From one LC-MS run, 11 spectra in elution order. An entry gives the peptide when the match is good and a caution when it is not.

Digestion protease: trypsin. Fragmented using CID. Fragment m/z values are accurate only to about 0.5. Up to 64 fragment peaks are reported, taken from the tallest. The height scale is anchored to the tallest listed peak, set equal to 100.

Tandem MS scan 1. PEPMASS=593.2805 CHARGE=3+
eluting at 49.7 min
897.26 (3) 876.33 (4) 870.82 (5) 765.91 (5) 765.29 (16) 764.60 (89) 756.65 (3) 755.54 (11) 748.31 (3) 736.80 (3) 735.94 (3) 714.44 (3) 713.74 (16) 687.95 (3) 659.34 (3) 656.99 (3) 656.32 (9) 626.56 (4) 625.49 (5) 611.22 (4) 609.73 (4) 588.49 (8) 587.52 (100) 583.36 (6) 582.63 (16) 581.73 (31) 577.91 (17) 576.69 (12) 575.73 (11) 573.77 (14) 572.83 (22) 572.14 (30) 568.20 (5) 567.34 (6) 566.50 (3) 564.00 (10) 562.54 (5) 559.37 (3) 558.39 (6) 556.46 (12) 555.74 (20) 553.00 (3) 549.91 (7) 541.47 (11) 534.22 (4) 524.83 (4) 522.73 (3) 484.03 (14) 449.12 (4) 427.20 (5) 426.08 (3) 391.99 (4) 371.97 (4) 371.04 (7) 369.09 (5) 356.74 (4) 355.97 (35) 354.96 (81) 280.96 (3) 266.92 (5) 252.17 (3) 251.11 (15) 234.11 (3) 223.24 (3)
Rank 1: no peptide assigned

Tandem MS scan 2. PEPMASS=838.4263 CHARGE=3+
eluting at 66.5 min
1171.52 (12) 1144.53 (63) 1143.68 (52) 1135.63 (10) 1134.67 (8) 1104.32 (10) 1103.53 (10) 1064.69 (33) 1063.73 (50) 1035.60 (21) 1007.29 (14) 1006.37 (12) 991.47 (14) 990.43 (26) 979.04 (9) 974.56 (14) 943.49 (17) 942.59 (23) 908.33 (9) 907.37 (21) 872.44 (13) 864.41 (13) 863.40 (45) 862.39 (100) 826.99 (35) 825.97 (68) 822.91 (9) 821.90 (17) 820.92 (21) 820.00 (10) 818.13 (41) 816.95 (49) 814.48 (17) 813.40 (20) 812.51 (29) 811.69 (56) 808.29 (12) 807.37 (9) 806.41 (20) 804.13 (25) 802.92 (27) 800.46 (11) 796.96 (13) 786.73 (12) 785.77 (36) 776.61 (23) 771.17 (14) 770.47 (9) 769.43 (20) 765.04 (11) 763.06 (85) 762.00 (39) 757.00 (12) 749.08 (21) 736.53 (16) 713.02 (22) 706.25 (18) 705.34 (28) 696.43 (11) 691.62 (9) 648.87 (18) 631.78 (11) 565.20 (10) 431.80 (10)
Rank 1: LLC[Carbamidomethyl]GGGAAADRGYFIQPTVFGDVK as its M+1 isotope 0.90
Chemical formula: C113H174N30O33S | Order not fixed by the main ion series: G4-A7, A8-Y13, P17-V19, F20-K24
Explained peaks: {"y5": 565.20, "b13(2+)": 631.78, "b14(2+)": 705.34, "b15(2+)": 762.00, "y22(3+)": 763.06, "b16-18(2+)": 816.95, "b16(2+)": 825.97, "y8": 862.39, "y8 iso1": 863.40, "y17(2+)": 942.59, "b19(2+)": 974.56, "y9": 990.43, "y9 iso1": 991.47, "y21(2+)": 1063.73, "y10": 1103.53, "y22(2+)": 1143.68}

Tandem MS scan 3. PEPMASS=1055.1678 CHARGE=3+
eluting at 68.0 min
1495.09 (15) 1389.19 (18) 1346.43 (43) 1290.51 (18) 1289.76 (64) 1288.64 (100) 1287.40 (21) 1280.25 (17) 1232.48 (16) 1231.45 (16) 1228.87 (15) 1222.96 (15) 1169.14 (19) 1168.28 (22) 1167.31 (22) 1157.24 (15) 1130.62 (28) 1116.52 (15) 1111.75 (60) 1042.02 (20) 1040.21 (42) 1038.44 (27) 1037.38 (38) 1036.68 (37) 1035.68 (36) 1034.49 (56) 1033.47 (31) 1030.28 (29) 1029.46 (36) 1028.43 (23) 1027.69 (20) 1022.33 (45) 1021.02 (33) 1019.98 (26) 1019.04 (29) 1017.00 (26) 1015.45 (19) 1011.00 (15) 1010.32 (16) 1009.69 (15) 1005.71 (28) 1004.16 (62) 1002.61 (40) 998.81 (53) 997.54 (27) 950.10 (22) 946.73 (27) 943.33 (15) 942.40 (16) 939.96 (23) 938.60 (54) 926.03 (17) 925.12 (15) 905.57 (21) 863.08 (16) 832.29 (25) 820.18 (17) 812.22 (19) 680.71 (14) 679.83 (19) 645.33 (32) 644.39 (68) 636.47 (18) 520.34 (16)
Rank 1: AVTDSINQLITMC[Carbamidomethyl]TQQ[Deamidated]APGQKEC[Carbamidomethyl]DNALR 0.20; alternatively AVTDSINQLITMC[Carbamidomethyl]TQ[Deamidated]QAPGQKEC[Carbamidomethyl]DNALR 0.15; alternatively AVTDSIN[Deamidated]QLITMC[Carbamidomethyl]TQQAPGQKEC[Carbamidomethyl]DNALR 0.15; alternatively AVTDSINQLITMC[Carbamidomethyl]TQQAPGQKEC[Carbamidomethyl]DNALR as its M+1 isotope 0.10
Explained peaks, assuming the first: {"y11(2+) or b12(2+)": 644.39, "y12(2+)": 679.83, "b9": 942.40, "y26(3+)": 998.81, "y17(2+)": 1004.16, "y8": 1005.71, "y19(2+)": 1111.75, "y9-17": 1116.52, "y20(2+)": 1168.28, "y21(2+)": 1232.48, "b23(2+)": 1288.64, "b24(2+)": 1346.43, "y24(2+)": 1389.19, "b27(2+)": 1495.09}

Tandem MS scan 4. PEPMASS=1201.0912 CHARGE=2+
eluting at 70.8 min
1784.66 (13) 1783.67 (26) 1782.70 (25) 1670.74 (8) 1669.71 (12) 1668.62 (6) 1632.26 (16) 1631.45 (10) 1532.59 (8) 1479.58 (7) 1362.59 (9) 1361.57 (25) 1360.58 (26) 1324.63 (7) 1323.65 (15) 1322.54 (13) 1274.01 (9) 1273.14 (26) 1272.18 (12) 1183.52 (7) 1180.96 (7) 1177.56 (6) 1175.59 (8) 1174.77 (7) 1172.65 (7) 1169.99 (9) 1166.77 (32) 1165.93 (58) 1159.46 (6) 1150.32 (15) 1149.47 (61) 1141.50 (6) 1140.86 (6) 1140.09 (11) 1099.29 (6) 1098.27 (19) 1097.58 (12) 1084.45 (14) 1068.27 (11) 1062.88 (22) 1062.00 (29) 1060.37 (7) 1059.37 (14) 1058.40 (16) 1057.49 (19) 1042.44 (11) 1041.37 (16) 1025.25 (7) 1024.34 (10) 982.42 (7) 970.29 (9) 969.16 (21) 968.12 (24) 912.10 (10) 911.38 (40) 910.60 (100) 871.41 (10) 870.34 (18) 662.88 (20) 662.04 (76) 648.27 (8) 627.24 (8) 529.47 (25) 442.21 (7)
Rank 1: [Carbamidomethyl]-GANSSSGNPLVYLDVGADGQPLGR 0.35
Explained peaks: {"y4": 442.21, "y6": 627.24, "y9": 870.34, "y9 iso1": 871.41, "y18-18(2+)": 912.10, "b11-17": 1024.34, "b11-17 iso1": 1025.25, "b11": 1041.37, "b11 iso1": 1042.44, "y11": 1084.45, "y13": 1360.58, "y13 iso1": 1361.57, "y16": 1669.71, "y16 iso1": 1670.74}

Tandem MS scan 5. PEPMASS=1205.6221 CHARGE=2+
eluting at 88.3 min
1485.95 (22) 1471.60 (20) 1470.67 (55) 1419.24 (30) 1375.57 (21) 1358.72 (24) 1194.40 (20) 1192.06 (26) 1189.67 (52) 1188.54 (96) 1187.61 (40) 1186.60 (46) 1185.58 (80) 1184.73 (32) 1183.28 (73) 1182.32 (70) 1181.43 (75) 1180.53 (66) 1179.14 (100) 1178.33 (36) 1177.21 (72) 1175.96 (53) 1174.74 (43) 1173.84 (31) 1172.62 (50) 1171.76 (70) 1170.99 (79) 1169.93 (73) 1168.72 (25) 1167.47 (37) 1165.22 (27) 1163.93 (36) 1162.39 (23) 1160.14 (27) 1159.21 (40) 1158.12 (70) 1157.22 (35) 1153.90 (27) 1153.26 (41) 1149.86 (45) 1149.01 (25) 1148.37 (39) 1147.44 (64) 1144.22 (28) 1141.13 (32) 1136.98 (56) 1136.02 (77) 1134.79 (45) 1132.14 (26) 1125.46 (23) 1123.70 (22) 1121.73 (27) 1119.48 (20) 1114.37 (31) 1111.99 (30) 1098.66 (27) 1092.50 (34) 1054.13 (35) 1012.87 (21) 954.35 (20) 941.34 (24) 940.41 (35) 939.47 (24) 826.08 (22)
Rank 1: [Carbamidomethyl]-AVVGEEALTSDDLLYLEFLQK 0.30; alternatively PHNLKVHILDTESFETTFGPK 0.05
Explained peaks, assuming the first: {"y7": 940.41, "y7 iso1": 941.34, "b14": 1470.67, "b14 iso1": 1471.60}

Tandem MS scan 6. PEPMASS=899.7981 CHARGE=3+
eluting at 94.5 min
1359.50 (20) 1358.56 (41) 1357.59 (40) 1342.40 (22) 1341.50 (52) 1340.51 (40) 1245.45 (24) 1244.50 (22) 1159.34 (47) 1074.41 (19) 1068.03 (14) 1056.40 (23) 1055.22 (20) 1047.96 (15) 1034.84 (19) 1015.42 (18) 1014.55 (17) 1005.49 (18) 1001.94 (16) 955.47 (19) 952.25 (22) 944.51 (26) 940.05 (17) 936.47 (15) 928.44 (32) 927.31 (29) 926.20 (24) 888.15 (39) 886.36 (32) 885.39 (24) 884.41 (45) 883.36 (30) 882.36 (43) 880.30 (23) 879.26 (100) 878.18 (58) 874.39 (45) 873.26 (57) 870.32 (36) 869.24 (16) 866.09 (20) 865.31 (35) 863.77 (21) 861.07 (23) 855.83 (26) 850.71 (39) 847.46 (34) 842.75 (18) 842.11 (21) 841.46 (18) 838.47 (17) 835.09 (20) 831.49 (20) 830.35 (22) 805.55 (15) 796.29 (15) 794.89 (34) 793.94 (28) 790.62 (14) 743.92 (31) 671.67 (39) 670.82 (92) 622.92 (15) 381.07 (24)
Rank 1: [Carbamidomethyl]-QFLLAAEAIDDIPFGITSNSGVFSK 0.35
Explained peaks: {"y3": 381.07, "y13(2+)": 670.82, "b7": 830.35, "y16(2+)": 842.75, "b16(2+)": 886.36, "b9": 1014.55, "y20(2+)": 1034.84, "b22(2+)": 1159.34, "b11": 1244.50, "y13": 1340.51, "b12": 1357.59, "b12 iso1": 1358.56}

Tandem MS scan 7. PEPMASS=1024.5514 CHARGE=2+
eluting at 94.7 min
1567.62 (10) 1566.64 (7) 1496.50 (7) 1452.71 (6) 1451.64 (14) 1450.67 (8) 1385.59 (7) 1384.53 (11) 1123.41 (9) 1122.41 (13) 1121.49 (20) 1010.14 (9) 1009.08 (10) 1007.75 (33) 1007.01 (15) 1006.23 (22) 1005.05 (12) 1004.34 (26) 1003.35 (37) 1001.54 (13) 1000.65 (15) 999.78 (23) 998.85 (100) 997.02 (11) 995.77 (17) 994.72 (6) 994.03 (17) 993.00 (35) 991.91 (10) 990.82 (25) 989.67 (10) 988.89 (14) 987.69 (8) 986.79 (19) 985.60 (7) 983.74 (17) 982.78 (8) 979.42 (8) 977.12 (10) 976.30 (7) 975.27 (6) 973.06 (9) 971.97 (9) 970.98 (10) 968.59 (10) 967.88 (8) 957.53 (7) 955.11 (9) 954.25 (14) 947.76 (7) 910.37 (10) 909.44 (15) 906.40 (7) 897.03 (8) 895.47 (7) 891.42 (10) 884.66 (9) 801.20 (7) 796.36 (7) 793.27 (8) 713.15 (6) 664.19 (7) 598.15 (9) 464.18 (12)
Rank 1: [Carbamidomethyl]-AIENIDTLTNLESLFLGK 0.25; alternatively AIE[Carbamidomethyl]NIDTLTNLESLFLGK 0.05
Explained peaks, assuming the first: {"y4": 464.18, "b5": 598.15, "y6": 664.19, "b6": 713.15, "y7": 793.27, "b7-18": 796.36, "y8": 906.40, "b8-18": 909.44, "y9-17": 1003.35, "y9-17 iso1": 1004.34, "y10": 1121.49, "y10 iso1": 1122.41, "b12": 1384.53, "b12 iso1": 1385.59, "y13": 1450.67, "b14-18": 1566.64, "b14-17": 1567.62}

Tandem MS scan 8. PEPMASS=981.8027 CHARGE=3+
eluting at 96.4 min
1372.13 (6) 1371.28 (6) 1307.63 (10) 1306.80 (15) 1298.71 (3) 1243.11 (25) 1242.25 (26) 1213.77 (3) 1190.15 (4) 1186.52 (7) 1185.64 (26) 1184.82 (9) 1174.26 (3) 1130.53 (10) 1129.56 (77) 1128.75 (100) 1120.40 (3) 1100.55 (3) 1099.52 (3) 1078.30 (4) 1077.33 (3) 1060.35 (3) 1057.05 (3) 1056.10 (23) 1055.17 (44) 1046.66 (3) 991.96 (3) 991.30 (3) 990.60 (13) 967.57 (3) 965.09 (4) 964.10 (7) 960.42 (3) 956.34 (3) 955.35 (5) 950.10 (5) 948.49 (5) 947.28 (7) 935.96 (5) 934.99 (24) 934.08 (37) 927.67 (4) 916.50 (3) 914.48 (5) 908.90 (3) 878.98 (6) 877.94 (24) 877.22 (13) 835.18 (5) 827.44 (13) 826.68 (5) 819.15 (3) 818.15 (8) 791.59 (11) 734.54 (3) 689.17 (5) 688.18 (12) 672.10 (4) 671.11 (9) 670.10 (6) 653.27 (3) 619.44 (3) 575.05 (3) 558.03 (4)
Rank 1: SDEENLFEIITADEVH[Carbamidomethyl]YYLQAATSK 0.60; alternatively SDEENLFEIITADE[Carbamidomethyl]VHYYLQAATSK 0.10; alternatively SDEENLFEIITAD[Carbamidomethyl]EVHYYLQAATSK 0.10
Explained peaks, assuming the first: {"b5": 575.05, "b6-17": 671.11, "b6-17 iso1": 672.10, "b6": 688.18, "b6 iso1": 689.17, "y13(2+)": 791.59, "y14-18(2+) or b7-17": 818.15, "y15(2+)": 877.22, "y16(2+)": 934.08, "y17(2+)": 990.60, "y18(2+)": 1055.17, "b9": 1077.33, "y19(2+)": 1128.75, "y21(2+)": 1242.25, "y22(2+)": 1306.80, "y23(2+)": 1371.28}

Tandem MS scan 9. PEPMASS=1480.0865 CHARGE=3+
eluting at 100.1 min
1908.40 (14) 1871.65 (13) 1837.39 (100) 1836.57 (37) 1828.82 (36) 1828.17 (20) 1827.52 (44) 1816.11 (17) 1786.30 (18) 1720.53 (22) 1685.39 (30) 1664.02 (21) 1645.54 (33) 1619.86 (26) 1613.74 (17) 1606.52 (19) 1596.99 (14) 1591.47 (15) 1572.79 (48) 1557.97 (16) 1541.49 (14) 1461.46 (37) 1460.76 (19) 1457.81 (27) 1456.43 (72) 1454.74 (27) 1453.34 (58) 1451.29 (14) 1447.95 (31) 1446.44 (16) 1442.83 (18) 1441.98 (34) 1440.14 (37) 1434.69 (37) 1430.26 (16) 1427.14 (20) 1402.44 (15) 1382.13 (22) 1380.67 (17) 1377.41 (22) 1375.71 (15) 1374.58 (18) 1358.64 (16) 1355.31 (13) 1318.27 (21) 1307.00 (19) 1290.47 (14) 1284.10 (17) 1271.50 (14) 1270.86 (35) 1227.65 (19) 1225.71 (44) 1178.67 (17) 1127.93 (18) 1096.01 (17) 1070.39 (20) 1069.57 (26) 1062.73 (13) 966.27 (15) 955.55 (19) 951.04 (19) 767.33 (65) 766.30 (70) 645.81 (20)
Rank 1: THLYTLILNPDNSFEILVDQSVVNSGNLLNDMTPPVNPSR as its M+1 isotope 0.35; alternatively THLYTLILNPDNSFEILVDQSVVNSGN[Deamidated]LLNDMTPPVNPSR 0.05; alternatively THLYTLILNPDNSFEILVDQSVVN[Deamidated]SGNLLNDMTPPVNPSR 0.05
Explained peaks, assuming the first: {"y7": 766.30, "b8": 955.55, "b9": 1069.57, "b9 iso1": 1070.39, "y24(2+)": 1284.10, "b23(2+)": 1307.00, "a13": 1454.74, "b29-18(2+)": 1596.99, "b31(2+)": 1720.53, "b32(2+)": 1786.30, "b33-18(2+)": 1827.52, "b33(2+)": 1836.57}

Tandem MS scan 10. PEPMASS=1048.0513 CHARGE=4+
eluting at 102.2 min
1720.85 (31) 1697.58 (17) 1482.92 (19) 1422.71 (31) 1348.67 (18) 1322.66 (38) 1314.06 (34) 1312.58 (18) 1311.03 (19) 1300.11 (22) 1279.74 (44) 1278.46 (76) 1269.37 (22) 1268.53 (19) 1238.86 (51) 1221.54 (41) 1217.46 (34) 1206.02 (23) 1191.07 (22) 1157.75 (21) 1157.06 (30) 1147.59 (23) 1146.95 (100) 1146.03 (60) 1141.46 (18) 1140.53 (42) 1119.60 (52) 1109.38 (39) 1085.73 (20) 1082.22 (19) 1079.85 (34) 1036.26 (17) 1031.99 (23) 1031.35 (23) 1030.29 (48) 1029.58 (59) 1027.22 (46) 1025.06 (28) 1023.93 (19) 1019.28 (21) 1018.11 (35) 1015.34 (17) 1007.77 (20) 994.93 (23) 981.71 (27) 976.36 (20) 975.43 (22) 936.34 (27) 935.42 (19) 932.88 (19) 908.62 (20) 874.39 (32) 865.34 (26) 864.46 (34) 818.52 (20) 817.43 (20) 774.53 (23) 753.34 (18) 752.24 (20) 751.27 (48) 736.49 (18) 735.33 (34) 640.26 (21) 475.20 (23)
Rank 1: AVAALLTIPEAEKSPLMSEFQSQISSNPELAAIFESIQK as its M+1 isotope 0.85
Chemical formula: C187H303N45O61S | Order not fixed by the main ion series: A1-L6, P9-Q21, S25-N27, P28-E29, L30-A31, F34-E35, S36-K39
Explained peaks: {"y4": 475.20, "b7": 640.26, "y6": 751.27, "y6 iso1": 752.24, "y15(2+)": 817.43, "y7": 864.46, "y8": 935.42, "y18(2+)": 981.71, "y10": 1119.60, "y31(3+)": 1146.03, "b22(2+)": 1157.75, "y33(3+)": 1217.46, "b23(2+)": 1221.54, "b24-18(2+)": 1269.37, "b24(2+)": 1278.46, "b25-18(2+)": 1312.58, "b27(2+)": 1422.71}

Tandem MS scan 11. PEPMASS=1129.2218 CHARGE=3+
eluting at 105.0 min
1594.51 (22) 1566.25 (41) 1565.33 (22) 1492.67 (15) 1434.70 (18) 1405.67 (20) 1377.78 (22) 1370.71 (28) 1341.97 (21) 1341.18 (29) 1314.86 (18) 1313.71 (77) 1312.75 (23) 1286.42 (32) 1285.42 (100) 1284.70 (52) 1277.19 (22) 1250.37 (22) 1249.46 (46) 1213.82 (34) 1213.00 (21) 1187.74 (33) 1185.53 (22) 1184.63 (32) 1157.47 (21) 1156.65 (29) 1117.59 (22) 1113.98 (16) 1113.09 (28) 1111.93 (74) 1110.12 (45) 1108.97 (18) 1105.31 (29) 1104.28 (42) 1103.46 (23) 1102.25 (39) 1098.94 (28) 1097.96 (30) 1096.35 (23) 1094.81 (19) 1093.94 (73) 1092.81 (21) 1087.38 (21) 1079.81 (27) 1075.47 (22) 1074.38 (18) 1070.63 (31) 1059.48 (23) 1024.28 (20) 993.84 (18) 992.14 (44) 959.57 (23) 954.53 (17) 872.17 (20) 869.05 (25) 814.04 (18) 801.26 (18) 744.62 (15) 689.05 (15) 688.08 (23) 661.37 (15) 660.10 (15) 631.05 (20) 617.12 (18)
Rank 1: not identified